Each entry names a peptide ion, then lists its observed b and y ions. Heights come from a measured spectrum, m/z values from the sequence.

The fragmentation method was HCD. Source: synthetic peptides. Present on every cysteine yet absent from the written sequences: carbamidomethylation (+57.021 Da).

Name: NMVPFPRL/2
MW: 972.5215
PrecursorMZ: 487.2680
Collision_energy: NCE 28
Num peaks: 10
132.102 1 y1
246.091 30 b2
315.192 7 y5++
345.159 23 b3
364.726 2 y6++
385.256 3 y3
532.324 2 y4
629.377 100 y5
728.445 14 y6
859.486 1 y7

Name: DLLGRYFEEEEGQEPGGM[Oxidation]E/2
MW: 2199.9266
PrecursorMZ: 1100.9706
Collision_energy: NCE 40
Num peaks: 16
148.060 6 y1
229.118 14 b2
295.096 25 y2
342.202 5 b3
352.117 12 y3
399.224 2 b4
409.139 14 y4
506.192 100 y5
555.325 15 b5
718.388 4 b6
865.457 4 b7
994.499 10 b8
1123.542 8 b9
1252.584 7 b10
1381.627 3 b11
1438.649 1 b12

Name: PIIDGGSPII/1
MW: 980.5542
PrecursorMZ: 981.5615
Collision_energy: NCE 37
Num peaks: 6
211.144 100 b2
245.186 6 y2
324.228 16 b3
342.239 20 y3
439.255 21 b4
640.330 6 b7

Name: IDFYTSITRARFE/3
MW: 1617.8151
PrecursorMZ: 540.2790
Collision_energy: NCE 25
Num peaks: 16
148.060 1 y1
229.118 24 b2
295.129 1 y2
339.688 1 y5++
376.187 3 b3
390.212 1 y6++
446.754 1 y7++
451.230 1 y3
490.270 4 y8++
522.267 1 y4
539.250 1 b4
540.793 26 y9++
622.325 32 y10++
640.298 1 b5
695.859 100 y11++
753.373 78 y12++

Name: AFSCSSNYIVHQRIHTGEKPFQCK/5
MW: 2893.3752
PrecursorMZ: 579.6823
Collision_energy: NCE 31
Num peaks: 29
147.113 30 y1
219.113 45 b2
306.145 9 b3
307.143 37 y2
340.165 21 y5++
497.245 6 y8++
500.930 5 y12+++
543.616 7 y13+++
547.769 16 y9++
555.272 9 b14+++
589.302 43 y14+++
622.325 45 y15+++
660.020 29 y16+++
679.323 45 y5
714.374 32 y17+++
739.360 6 b19+++
750.891 8 y12++
752.388 33 y18+++
781.399 38 y19+++
810.410 100 y20+++
814.920 16 y13++
832.404 8 b14++
863.753 8 y21+++
883.449 41 y14++
932.984 29 y15++
989.526 17 y16++
993.482 9 y8
1044.489 7 b18++
1094.530 9 y9

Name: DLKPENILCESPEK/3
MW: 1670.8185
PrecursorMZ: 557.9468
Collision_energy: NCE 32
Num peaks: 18
147.113 22 y1
187.108 4 y3++
229.118 12 b2
349.179 5 b6++
357.213 4 b3
373.208 39 y3
375.160 8 y6++
431.702 5 y7++
460.240 30 y4
462.263 2 b8++
583.309 11 b5
589.283 17 y5
697.352 59 b6
722.361 9 y12++
749.313 100 y6
810.436 42 b7
862.398 39 y7
923.520 6 b8

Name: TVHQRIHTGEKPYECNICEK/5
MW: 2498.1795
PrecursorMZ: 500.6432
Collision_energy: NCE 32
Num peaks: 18
147.113 34 y1
201.123 18 b2
208.119 3 b5+++
218.597 3 y3++
275.139 4 y4++
276.155 11 y2
338.182 6 b3
436.186 100 y3
436.746 10 b7++
462.253 6 b12+++
516.607 5 b13+++
549.270 29 y4
559.622 17 b14+++
580.302 17 b10++
612.965 16 b15+++
644.349 8 b11++
650.979 12 b16+++
663.313 5 y5

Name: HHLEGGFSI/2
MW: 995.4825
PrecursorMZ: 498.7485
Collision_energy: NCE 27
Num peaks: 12
110.071 5 immonium H
132.102 50 y1
219.134 100 y2
275.125 21 b2
316.151 11 b6++
388.209 6 b3
389.685 11 b7++
433.201 31 b8++
517.252 14 b4
631.295 42 b6
778.363 83 b7
865.395 48 b8

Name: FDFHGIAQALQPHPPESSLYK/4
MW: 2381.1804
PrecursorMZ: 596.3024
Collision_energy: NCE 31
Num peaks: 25
147.113 17 y1
263.103 7 b2
310.176 11 y2
458.719 10 b8++
460.740 25 y8++
529.269 13 y9++
577.796 38 y10++
604.251 16 b5
641.825 5 y11++
658.346 9 y18+++
698.367 16 y12++
717.336 25 b6
733.886 40 y13++
746.032 6 b20+++
788.373 27 b7
797.915 5 y14++
823.420 13 y7
833.433 4 y15++
916.431 18 b8
918.486 9 y17++
920.472 100 y8
987.468 18 b9
1057.531 5 y9
1100.552 4 b10
1154.584 25 y10

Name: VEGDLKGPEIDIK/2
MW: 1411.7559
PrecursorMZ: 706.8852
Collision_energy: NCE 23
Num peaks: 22
147.113 23 y1
229.118 14 b2
260.197 100 y2
375.224 9 y3
401.167 20 b4
488.308 4 y4
506.806 9 y9++
514.251 13 b5
577.290 16 b11++
592.830 58 y11++
642.346 18 b6
657.351 13 y12++
699.367 9 b7
714.403 5 y6
771.425 54 y7
899.520 17 y8
925.463 12 b9
1012.604 12 y9
1038.547 10 b10
1153.573 79 b11
1184.652 11 y11
1266.658 15 b12

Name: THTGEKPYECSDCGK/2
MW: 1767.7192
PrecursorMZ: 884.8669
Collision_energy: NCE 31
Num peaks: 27
147.113 4 y1
204.134 10 y2
239.114 89 b2
340.162 25 b3
364.165 37 y3
397.183 4 b4
479.192 4 y4
526.226 21 b5
566.224 11 y5
622.258 3 y10++
654.321 25 b6
703.288 3 b12++
726.255 18 y6
765.814 37 y13++
783.303 3 b13++
811.814 3 b14++
834.343 14 y14++
855.297 5 y7
914.437 4 b8
1018.360 4 y8
1043.479 9 b9
1115.413 100 y9
1243.508 21 y10
1405.569 12 b12
1429.572 21 y12
1530.620 30 y13
1565.599 4 b13

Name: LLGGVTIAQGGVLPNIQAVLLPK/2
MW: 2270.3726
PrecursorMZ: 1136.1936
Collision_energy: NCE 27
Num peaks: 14
244.166 46 y2
357.250 20 y3
440.287 17 b5
541.334 17 b6
654.419 16 b7
910.536 16 b10
1066.625 22 b12
1092.678 100 y10
1205.762 61 y11
1304.830 22 y12
1361.851 24 y13
1418.873 77 y14
1546.932 54 y15
1617.969 75 y16

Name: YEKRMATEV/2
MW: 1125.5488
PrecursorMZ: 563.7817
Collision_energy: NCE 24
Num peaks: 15
118.086 4 y1
247.129 7 y2
293.113 14 b2
348.177 9 y3
417.729 54 y7++
440.721 9 b7++
482.250 7 y8++
505.242 100 b8++
577.309 6 b4
706.355 8 y6
779.387 16 b6
834.450 26 y7
880.435 15 b7
963.493 6 y8
1009.477 11 b8

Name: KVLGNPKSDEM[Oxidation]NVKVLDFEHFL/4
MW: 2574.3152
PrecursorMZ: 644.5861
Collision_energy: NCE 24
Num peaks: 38
132.102 13 y1
228.171 9 b2
279.170 38 y2
341.255 5 b3
369.237 3 b7++
405.873 4 b11+++
412.753 4 b8++
416.229 14 y3
416.233 14 y10+++
470.267 5 b9++
510.263 3 y8++
512.319 7 b5
534.788 6 b10++
545.272 3 y4
552.631 19 b15+++
574.311 7 y9++
590.326 4 b16+++
608.306 14 b11++
609.372 4 b6
623.845 5 y10++
628.668 14 b17+++
665.327 14 b12++
677.691 5 b18+++
688.675 24 y17+++
692.340 18 y5
714.861 19 b13++
720.705 33 b19+++
745.697 17 y19+++
766.391 50 b20+++
778.909 10 b14++
783.391 100 y20+++
807.367 9 y6
816.414 94 y21+++
919.935 27 y15++
920.451 44 y7
1019.520 13 y8
1080.554 6 b19++
1147.615 7 y9